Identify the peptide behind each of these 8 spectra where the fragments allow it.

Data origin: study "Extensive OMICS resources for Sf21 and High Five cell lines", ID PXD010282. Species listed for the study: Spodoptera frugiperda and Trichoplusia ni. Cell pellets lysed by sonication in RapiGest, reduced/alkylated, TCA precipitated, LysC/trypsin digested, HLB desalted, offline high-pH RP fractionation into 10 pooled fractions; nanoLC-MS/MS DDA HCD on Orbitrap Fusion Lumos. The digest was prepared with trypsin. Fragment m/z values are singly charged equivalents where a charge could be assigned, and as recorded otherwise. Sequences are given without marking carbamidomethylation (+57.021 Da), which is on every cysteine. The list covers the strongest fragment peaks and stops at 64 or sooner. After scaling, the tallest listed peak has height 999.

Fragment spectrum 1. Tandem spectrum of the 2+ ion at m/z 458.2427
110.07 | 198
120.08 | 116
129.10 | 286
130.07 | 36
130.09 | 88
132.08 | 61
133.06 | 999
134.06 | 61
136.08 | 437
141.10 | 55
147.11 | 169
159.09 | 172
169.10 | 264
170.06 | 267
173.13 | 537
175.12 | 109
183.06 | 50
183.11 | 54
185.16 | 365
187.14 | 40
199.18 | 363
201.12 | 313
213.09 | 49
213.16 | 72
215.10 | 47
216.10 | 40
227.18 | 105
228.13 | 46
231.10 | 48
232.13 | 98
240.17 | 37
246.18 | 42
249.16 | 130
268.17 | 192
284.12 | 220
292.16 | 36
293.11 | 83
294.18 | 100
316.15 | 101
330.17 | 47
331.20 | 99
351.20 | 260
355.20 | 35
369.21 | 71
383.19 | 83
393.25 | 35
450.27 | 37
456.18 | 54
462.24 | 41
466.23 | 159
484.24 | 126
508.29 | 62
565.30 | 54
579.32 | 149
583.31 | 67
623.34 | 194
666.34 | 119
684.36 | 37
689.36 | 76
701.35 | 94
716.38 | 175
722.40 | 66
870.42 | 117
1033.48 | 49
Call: TVDPAVTVN
Certainty: high
Modified residues: none
Backbone bonds with an ion: 6 of 8
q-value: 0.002
Protein: Protein RER1 (LOC118266758, A0A2H1VH83)
Protein positions: 187-195
Protein's organism: Spodoptera frugiperda
Ions assigned:
110.07 | 198 = ?
120.08 | 116 = ?
129.10 | 286 = ?
130.07 | 36 = ?
130.09 | 88 = ?
132.08 | 61 = ?
133.06 | 999 = y1+
134.06 | 61 = ?
136.08 | 437 = ?
141.10 | 55 = ?
147.11 | 169 = ?
159.09 | 172 = ?
169.10 | 264 = ?
170.06 | 267 = ?
173.13 | 537 = a2+
175.12 | 109 = ?
183.06 | 50 = ?
183.11 | 54 = b2-H2O+
185.16 | 365 = ?
187.14 | 40 = ?
199.18 | 363 = ?
201.12 | 313 = b2+
213.09 | 49 = ?
213.16 | 72 = ?
215.10 | 47 = y2-NH3+
216.10 | 40 = ?
227.18 | 105 = ?
228.13 | 46 = ?
231.10 | 48 = ?
232.13 | 98 = y2+
240.17 | 37 = ?
246.18 | 42 = ?
249.16 | 130 = ?
268.17 | 192 = int PAV
284.12 | 220 = int DPA
292.16 | 36 = ?
293.11 | 83 = ?
294.18 | 100 = ?
316.15 | 101 = b3+
330.17 | 47 = ?
331.20 | 99 = ?
351.20 | 260 = ?
355.20 | 35 = ?
369.21 | 71 = int PAVT
383.19 | 83 = int VDPA
393.25 | 35 = ?
450.27 | 37 = ?
456.18 | 54 = ?
462.24 | 41 = ?
466.23 | 159 = b5-H2O+
484.24 | 126 = b5+
508.29 | 62 = ?
565.30 | 54 = b6-H2O+
579.32 | 149 = ?
583.31 | 67 = b6+
623.34 | 194 = ?
666.34 | 119 = b7-H2O+
684.36 | 37 = b7+
689.36 | 76 = ?
701.35 | 94 = ?
716.38 | 175 = ?
722.40 | 66 = ?
870.42 | 117 = ?
1033.48 | 49 = ?

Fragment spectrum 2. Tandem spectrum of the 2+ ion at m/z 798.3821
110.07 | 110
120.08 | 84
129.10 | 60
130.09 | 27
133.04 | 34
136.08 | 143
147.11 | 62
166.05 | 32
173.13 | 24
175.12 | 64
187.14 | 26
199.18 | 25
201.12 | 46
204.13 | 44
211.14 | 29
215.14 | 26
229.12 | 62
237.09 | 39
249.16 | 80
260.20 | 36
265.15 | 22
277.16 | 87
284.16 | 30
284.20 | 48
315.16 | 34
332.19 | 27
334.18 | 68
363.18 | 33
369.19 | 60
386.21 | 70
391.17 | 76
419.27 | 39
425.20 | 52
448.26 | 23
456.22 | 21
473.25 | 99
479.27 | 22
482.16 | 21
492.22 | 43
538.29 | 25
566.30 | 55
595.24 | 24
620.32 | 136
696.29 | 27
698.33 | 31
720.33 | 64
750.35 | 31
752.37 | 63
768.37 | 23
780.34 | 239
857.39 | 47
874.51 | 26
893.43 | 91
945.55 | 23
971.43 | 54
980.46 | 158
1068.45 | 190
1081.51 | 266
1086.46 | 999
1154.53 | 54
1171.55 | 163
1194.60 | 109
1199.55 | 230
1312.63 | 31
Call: no reliable match

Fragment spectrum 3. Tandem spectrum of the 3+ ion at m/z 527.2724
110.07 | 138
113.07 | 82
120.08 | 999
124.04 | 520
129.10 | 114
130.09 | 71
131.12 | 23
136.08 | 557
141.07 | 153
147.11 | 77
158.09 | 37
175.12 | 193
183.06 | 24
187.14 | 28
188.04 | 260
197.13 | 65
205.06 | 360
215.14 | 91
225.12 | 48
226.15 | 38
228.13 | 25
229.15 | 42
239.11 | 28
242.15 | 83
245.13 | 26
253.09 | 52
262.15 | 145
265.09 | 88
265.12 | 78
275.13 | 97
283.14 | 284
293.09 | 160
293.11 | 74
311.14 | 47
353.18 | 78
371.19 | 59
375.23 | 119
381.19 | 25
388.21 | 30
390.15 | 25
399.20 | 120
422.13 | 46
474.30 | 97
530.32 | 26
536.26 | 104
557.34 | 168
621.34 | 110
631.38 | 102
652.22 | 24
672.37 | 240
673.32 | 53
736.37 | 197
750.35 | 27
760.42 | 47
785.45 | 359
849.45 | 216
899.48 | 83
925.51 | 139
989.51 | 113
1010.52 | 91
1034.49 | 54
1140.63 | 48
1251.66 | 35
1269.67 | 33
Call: FYELQILHHHDK
Certainty: high
Modified residues: none
Backbone bonds with an ion: 7 of 11
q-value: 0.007
Ions assigned:
110.07 | 138 = immonium H
113.07 | 82 = ?
120.08 | 999 = immonium F
124.04 | 520 = ?
129.10 | 114 = y1-H2O+
130.09 | 71 = y1-NH3+
131.12 | 23 = ?
136.08 | 557 = immonium Y
141.07 | 153 = ?
147.11 | 77 = y1+
158.09 | 37 = ?
175.12 | 193 = ?
183.06 | 24 = ?
187.14 | 28 = ?
188.04 | 260 = ?
197.13 | 65 = ?
205.06 | 360 = ?
215.14 | 91 = ?
225.12 | 48 = ?
226.15 | 38 = ?
228.13 | 25 = ?
229.15 | 42 = ?
239.11 | 28 = ?
242.15 | 83 = ?
245.13 | 26 = ?
253.09 | 52 = ?
262.15 | 145 = ?
265.09 | 88 = ?
265.12 | 78 = ?
275.13 | 97 = ?
283.14 | 284 = a2+
293.09 | 160 = ?
293.11 | 74 = ?
311.14 | 47 = b2+
353.18 | 78 = int ELQ-H2O
371.19 | 59 = int ELQ
375.23 | 119 = ?
381.19 | 25 = y3-H2O+
388.21 | 30 = int LHH
390.15 | 25 = int HHD
399.20 | 120 = y3+
422.13 | 46 = ?
474.30 | 97 = ?
530.32 | 26 = ?
536.26 | 104 = y4+
557.34 | 168 = ?
621.34 | 110 = ?
631.38 | 102 = ?
652.22 | 24 = ?
672.37 | 240 = ?
673.32 | 53 = y5+
736.37 | 197 = ?
750.35 | 27 = ?
760.42 | 47 = ?
785.45 | 359 = ?
849.45 | 216 = ?
899.48 | 83 = y7+
925.51 | 139 = ?
989.51 | 113 = ?
1010.52 | 91 = y8-NH3+
1034.49 | 54 = ?
1140.63 | 48 = y9+
1251.66 | 35 = y10-H2O+
1269.67 | 33 = y10+

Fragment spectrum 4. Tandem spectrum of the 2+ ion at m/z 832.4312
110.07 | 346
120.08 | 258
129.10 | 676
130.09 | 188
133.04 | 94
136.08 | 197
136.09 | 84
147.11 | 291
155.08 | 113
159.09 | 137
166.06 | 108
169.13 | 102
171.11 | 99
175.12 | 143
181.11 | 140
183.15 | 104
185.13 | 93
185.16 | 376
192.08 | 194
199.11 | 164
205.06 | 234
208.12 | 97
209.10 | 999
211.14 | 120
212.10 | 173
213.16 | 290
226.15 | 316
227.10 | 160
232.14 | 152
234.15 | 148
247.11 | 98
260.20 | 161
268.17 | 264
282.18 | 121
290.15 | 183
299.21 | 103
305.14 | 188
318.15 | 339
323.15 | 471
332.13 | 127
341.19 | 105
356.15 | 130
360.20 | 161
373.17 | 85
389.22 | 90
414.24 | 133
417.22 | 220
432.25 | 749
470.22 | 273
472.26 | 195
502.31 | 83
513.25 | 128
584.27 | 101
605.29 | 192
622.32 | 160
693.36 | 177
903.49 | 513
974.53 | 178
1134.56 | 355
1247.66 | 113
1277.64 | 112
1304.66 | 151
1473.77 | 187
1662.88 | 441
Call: none found

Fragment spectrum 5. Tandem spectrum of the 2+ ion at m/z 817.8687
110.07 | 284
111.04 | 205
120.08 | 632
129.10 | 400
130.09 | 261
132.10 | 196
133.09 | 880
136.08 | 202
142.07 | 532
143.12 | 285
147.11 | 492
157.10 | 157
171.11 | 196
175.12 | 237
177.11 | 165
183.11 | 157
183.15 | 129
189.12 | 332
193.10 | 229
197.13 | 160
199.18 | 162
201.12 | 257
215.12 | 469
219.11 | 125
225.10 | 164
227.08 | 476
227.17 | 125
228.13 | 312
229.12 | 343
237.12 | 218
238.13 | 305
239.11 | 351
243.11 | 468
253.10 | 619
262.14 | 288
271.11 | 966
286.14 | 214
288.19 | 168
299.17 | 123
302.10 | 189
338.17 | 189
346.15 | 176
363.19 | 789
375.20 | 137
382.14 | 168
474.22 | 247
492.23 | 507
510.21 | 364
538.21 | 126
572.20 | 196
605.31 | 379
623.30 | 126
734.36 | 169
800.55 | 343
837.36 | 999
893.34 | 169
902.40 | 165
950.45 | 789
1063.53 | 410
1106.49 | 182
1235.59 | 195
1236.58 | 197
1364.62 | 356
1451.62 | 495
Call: unknown

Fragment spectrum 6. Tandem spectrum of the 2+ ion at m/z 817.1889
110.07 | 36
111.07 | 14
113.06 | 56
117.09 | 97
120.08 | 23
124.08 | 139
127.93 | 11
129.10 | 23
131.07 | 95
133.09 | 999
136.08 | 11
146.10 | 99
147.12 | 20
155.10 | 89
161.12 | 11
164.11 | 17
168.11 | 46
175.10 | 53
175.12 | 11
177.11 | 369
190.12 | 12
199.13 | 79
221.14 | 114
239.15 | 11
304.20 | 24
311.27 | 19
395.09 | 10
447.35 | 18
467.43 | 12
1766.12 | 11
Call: none found

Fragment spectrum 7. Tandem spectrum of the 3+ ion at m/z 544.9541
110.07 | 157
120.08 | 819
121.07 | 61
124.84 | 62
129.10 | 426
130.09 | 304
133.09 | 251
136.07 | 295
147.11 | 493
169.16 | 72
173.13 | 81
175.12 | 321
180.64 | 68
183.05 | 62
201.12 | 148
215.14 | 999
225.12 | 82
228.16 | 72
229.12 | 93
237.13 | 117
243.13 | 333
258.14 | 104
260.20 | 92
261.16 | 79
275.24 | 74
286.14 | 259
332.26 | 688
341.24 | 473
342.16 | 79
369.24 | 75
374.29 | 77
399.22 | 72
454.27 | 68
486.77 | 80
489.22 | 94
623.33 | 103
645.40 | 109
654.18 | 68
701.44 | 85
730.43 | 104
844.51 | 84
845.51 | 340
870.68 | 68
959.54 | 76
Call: unassigned

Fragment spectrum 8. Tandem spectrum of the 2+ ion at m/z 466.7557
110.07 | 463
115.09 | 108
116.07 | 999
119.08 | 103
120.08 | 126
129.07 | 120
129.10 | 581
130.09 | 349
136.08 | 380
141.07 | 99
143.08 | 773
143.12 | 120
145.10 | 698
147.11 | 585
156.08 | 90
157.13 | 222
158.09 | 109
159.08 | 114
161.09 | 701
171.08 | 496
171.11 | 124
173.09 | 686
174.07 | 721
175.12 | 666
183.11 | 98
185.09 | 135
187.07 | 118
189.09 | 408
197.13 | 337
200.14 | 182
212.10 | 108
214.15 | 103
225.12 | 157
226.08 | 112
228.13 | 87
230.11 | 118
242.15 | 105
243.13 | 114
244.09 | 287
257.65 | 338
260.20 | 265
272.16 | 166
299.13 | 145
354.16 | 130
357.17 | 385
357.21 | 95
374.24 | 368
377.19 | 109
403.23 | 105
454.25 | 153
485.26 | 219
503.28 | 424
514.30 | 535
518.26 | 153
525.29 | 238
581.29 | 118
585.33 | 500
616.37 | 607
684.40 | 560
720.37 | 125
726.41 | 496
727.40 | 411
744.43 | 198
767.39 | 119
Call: STQLENIK
Certainty: very high
Modified residues: none
Backbone bonds with an ion: 6 of 7
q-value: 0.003
Ions assigned:
110.07 | 463 = ?
115.09 | 108 = ?
116.07 | 999 = ?
119.08 | 103 = ?
120.08 | 126 = ?
129.07 | 120 = ?
129.10 | 581 = y1-H2O+
130.09 | 349 = y1-NH3+
136.08 | 380 = ?
141.07 | 99 = ?
143.08 | 773 = ?
143.12 | 120 = ?
145.10 | 698 = ?
147.11 | 585 = y1+
156.08 | 90 = ?
157.13 | 222 = ?
158.09 | 109 = ?
159.08 | 114 = ?
161.09 | 701 = a2+
171.08 | 496 = b2-H2O+
171.11 | 124 = ?
173.09 | 686 = ?
174.07 | 721 = ?
175.12 | 666 = ?
183.11 | 98 = ?
185.09 | 135 = ?
187.07 | 118 = ?
189.09 | 408 = b2+
197.13 | 337 = ?
200.14 | 182 = ?
212.10 | 108 = ?
214.15 | 103 = ?
225.12 | 157 = ?
226.08 | 112 = ?
228.13 | 87 = ?
230.11 | 118 = ?
242.15 | 105 = ?
243.13 | 114 = ?
244.09 | 287 = ?
257.65 | 338 = ?
260.20 | 265 = y2+
272.16 | 166 = ?
299.13 | 145 = b3-H2O+
354.16 | 130 = ?
357.17 | 385 = int LEN
357.21 | 95 = y3-NH3+
374.24 | 368 = y3+
377.19 | 109 = ?
403.23 | 105 = ?
454.25 | 153 = ?
485.26 | 219 = ?
503.28 | 424 = y4+
514.30 | 535 = ?
518.26 | 153 = ?
525.29 | 238 = ?
581.29 | 118 = ?
585.33 | 500 = ?
616.37 | 607 = y5+
684.40 | 560 = ?
720.37 | 125 = ?
726.41 | 496 = y6-H2O+
727.40 | 411 = y6-NH3+
744.43 | 198 = y6+
767.39 | 119 = ?